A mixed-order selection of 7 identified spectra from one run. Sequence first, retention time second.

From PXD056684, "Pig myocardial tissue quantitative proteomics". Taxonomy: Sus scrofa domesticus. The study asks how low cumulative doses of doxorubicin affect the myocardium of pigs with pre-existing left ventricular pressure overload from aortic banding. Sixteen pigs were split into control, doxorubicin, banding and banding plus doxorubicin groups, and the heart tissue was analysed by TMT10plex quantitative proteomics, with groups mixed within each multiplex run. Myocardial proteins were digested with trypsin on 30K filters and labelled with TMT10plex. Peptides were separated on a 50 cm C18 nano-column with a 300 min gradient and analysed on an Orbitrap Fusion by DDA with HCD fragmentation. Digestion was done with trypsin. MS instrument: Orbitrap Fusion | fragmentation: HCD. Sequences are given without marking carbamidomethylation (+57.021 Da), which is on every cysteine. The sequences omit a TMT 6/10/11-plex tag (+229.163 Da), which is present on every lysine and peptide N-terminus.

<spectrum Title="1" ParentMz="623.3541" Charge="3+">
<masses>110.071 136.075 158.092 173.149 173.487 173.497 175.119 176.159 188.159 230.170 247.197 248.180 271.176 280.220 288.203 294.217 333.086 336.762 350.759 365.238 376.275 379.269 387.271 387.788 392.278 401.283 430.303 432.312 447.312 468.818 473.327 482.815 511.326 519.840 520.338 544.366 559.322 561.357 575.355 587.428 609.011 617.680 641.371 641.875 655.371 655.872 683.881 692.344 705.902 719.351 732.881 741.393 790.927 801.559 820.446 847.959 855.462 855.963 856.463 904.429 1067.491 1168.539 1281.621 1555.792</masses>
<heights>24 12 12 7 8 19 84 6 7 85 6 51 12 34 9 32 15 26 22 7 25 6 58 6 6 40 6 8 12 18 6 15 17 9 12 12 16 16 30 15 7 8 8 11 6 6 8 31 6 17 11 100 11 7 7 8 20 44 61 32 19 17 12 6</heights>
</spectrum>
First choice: KITYGQCGDVLR
Posterior probability: 99%
Other possibilities: none in contention
Assignments: imm Y = 136.075, y1-NH3 = 158.092, y1 = 175.119, cleaved tag = 230.170, y2-NH3 = 271.176, y2 = 288.203, b1 2+ = 294.217, internal CGD = 333.086, b2 2+ = 350.759, y3 = 387.271, b3-H2O 2+ = 392.278, b3 2+ = 401.283, b4 2+ = 482.815, b5 2+ = 511.326, y5 = 559.322, b6 2+ = 575.355, b1 = 587.428, p-NH3 3+ = 617.680, b7 2+ = 655.371, b7 2+ iso1 = 655.872, b8 2+ = 683.881, y6 = 719.351, b9-NH3 2+ = 732.881, b9 2+ = 741.393, b10 2+ = 790.927, b3 = 801.559, y8 = 904.429, y9 = 1067.491, y10 = 1168.539, y11 = 1281.621
RT (min): 57.9

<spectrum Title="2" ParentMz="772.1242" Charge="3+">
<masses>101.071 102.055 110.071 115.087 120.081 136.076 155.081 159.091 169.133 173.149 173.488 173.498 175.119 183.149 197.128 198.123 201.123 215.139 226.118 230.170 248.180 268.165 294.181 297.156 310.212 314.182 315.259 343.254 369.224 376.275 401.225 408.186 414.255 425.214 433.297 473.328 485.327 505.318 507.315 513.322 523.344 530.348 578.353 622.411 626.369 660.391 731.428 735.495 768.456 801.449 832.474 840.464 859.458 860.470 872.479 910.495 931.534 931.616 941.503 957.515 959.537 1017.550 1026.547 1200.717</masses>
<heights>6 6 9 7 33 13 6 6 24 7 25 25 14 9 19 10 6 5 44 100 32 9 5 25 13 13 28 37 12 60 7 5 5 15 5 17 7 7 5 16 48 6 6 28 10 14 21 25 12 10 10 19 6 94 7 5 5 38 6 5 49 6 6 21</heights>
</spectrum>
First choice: PSVFAEVPQAQPVLVFK
Posterior probability: 99%
Other possibilities: none in contention
Assignments: imm Q = 101.071, imm E = 102.055, imm F = 120.081, cleaved tag = 230.170, internal PQA = 297.156, internal PVL = 310.212, y1 = 376.275, b2 = 414.255, internal PQAQ = 425.214, a3 = 485.327, b3 = 513.322, y2 = 523.344, y3 = 622.411, b4 = 660.391, b5 = 731.428, y4 = 735.495, a6 = 832.474, b6 = 860.470, y6 = 931.616, b7 = 959.537
RT (min): 230.3

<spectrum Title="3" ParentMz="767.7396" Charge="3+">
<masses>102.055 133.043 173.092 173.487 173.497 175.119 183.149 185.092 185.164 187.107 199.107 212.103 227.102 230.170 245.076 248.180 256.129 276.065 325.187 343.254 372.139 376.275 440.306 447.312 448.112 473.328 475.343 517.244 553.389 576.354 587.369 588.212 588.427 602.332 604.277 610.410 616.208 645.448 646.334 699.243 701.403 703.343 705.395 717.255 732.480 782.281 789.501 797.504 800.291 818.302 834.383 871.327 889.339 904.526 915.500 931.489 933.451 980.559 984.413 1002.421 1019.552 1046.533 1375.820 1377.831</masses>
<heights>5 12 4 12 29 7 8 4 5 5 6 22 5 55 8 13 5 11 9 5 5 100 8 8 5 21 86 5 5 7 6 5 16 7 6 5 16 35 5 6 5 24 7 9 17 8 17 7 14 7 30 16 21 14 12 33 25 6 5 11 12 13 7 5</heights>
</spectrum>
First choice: N(deam)GDSVMVLPNIPEEEAK
Posterior probability: 98%
Other possibilities: none in contention
Assignments: imm E = 102.055, cleaved tag = 230.170, internal LPN = 325.187, y1 = 376.275, y2 = 447.312, b3 = 517.244, y3 = 576.354, b4 = 604.277, b5 = 703.343, y4 = 705.395, b6 = 834.383, y6 = 931.489, b7 = 933.451, b8 = 1046.533
RT (min): 166.2

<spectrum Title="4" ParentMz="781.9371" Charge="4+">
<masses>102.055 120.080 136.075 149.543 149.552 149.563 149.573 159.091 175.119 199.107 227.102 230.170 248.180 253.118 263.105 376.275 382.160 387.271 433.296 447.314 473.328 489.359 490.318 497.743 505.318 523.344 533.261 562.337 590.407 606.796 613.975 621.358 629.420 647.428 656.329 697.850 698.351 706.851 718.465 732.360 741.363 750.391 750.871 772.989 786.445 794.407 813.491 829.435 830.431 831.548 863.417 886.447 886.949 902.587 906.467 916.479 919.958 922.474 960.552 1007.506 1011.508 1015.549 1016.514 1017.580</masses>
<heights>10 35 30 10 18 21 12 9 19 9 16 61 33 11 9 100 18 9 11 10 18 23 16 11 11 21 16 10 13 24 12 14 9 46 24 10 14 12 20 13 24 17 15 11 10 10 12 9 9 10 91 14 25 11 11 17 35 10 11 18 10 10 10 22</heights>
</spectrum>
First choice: DANPETHAFVTSPEIVTALAIAGTLK
Posterior probability: 99%
Other possibilities: none in contention
Assignments: imm E = 102.055, imm F = 120.080, internal PE-CO = 199.107, internal PE = 227.102, cleaved tag = 230.170, y1 = 376.275, y2 = 489.359, b7 2+ = 497.743, b8 2+ = 533.261, y3 = 590.407, b9 2+ = 606.796, y4-H2O = 629.420, y4 = 647.428, b10 2+ = 656.329, b11-H2O 2+ = 697.850, b11-H2O 2+ iso1 = 698.351, b11 2+ = 706.851, y5 = 718.465, b12-H2O 2+ = 741.363, y6 = 831.548, b14 2+ = 863.417, y7 = 902.587, b15 2+ = 919.958, b17-NH3 2+ = 1011.508
RT (min): 263.4

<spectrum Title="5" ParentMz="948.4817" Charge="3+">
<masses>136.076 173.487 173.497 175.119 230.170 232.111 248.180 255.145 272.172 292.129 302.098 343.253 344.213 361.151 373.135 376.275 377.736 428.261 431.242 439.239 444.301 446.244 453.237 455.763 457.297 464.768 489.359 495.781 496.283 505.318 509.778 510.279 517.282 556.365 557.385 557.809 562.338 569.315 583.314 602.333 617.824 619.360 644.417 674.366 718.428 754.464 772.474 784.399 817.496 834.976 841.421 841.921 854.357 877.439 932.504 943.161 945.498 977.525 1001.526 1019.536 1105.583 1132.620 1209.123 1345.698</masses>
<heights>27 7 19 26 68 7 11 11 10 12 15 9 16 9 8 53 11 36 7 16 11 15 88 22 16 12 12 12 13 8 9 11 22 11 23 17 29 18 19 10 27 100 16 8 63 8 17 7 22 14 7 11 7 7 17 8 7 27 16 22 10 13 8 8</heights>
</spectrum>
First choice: LTISQCSLADDAAYQCVVGGEK
Posterior probability: 99%
Other possibilities: none in contention
Assignments: imm Y = 136.076, cleaved tag = 230.170, internal YQ = 292.129, internal ADD = 302.098, b1 = 343.253, internal CSL = 361.151, internal ADDA = 373.135, y1 = 376.275, b2 = 444.301, y2 = 505.318, b3 = 557.385, y3 = 562.338, y4-NH3 = 602.333, y4 = 619.360, b4 = 644.417, y5 = 718.428, b5-H2O = 754.464, b5 = 772.474, y6 = 817.496, b6 = 932.504, y7 = 977.525, b7-H2O = 1001.526, b7 = 1019.536, y8 = 1105.583, b8 = 1132.620
RT (min): 171.8

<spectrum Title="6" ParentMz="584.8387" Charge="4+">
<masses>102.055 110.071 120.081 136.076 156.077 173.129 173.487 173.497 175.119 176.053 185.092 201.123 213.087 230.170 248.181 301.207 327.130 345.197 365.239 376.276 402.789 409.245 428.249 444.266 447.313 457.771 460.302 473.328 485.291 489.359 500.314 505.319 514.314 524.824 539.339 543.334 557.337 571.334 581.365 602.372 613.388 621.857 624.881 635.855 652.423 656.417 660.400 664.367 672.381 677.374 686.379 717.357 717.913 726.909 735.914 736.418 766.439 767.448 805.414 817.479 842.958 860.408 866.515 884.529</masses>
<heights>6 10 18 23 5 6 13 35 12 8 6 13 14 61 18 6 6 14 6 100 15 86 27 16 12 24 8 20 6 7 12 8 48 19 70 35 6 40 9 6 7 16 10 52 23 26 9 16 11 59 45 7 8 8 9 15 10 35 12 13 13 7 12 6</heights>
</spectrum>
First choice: N(deam)KDPLNETVVDLYK
Posterior probability: 99%
Other possibilities: none in contention
Assignments: imm E = 102.055, imm Y = 136.076, internal TV-CO = 173.129, internal DP-CO = 185.092, internal TV = 201.123, internal DP = 213.087, cleaved tag = 230.170, b1 = 345.197, y1 = 376.276, b3 2+ = 409.245, b4 2+ = 457.771, b5 2+ = 514.314, y2 = 539.339, b6 2+ = 571.334, b7 2+ = 635.855, y3 = 652.423, b8-H2O 2+ = 677.374, b8 2+ = 686.379, b9-H2O 2+ = 726.909, b9 2+ = 735.914, b9 2+ iso1 = 736.418, y4 = 767.448, b3 = 817.479, b11 2+ = 842.958, y5 = 866.515
RT (min): 141.0

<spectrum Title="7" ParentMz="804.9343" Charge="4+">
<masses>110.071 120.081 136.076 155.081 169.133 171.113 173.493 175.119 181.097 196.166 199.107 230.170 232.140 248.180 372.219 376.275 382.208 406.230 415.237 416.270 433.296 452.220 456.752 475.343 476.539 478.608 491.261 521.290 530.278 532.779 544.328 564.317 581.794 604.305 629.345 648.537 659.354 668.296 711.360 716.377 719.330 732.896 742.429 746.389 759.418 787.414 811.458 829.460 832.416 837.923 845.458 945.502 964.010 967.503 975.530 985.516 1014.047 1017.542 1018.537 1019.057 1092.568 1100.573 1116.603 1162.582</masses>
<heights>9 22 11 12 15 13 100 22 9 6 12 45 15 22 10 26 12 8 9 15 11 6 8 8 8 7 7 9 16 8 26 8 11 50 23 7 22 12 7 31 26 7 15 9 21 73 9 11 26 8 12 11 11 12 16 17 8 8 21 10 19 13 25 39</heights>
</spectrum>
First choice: SVQN(deam)GAPTPVSGEKDVVFLIDGSEGVR
Posterior probability: 99%
Other possibilities: none in contention
Assignments: imm F = 120.081, y1 = 175.119, cleaved tag = 230.170, b2 = 416.270, b3 = 544.328, y6 = 604.305, b4 = 659.354, b5 = 716.377, y7 = 719.330, a6 = 759.418, b6 = 787.414, y8 = 832.416, y9 = 945.502, b15 2+ = 964.010, y26 3+ = 967.503, b8 = 985.516, y17 2+ = 1018.537, y10 = 1092.568, y19 2+ = 1116.603
RT (min): 182.5